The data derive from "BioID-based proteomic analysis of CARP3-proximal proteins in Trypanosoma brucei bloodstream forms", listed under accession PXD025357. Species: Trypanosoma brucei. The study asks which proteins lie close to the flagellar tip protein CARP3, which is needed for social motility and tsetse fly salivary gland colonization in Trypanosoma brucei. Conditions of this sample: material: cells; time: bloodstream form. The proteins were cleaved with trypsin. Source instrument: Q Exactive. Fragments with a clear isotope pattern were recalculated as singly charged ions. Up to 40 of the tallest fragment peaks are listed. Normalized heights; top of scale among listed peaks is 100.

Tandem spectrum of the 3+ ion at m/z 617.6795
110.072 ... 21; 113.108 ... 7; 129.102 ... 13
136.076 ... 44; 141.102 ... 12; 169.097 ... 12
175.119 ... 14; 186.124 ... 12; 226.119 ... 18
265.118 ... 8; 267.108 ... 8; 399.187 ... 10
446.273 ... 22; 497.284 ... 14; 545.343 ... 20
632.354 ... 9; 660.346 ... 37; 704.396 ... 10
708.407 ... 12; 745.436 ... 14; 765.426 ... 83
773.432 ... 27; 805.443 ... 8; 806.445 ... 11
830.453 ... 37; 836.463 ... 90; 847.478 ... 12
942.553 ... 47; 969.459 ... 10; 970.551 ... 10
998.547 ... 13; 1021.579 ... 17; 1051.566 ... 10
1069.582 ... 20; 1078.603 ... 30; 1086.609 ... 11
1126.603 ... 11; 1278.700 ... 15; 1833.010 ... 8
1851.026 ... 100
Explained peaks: 175.12 y(1) +R, 446.27 y(4) +GLT, 545.34 y(5) +V, 708.41 y(6) +Y, 765.43 y(7) +G, 836.46 y(8) +A, 1021.58 y(9) +K[Carbamidomethyl], 1078.60 y(10) +G, 497.28 b(5), 660.35 b(6) +Y, 773.43 b(7) +L, 830.45 b(8) +G, 1086.61 b(10) +K[Carbamidomethyl]A, 186.12 y(3)-H2O(2+), 998.55 b(9)-NH3, 1069.58 b(10)-NH3, 1126.60 b(11)-NH3, 632.35 a(6), 745.44 a(7), 1851.03 precursor, 141.10 internal PA-CO, 169.10 internal PA, 265.12 internal TY, 136.08 imm. Y
Possible sequences: {"RPAATYLGK[Carbamidomethyl]AGYVGLTR": "high"}
Calculated mass: 1850.0163 Da
Share of listed intensity explained: 76%
Cleavages seen: 10 of 16
Protein's organism: Trypanosoma brucei
Residues whose order the peaks leave open: R1-T5, G14-T16